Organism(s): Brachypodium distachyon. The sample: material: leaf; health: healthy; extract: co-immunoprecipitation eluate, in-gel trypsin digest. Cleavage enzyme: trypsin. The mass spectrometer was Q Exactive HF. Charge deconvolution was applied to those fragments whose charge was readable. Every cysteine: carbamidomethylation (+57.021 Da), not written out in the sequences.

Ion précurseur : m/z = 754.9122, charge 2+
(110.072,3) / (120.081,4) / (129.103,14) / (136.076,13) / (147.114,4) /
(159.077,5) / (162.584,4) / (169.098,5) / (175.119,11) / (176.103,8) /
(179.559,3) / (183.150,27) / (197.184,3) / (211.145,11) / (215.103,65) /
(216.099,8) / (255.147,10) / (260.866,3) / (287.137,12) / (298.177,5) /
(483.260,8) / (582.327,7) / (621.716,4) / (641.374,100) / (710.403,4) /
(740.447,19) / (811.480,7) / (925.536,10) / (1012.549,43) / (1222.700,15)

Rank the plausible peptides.
#1 TGQPISNAVPIQQR (prob. 99%)

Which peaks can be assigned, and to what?
b2 at 159.077, y1 at 175.119, int. PI-CO at 183.150, int. PI at 211.145, b3 at 287.137, int. PIS at 298.177, int. PISNA at 483.260, int. PISNAV at 582.327, y5 at 641.374, y6 at 740.447, y7 at 811.480, y8 at 925.536, y9 at 1012.549, y11 at 1222.700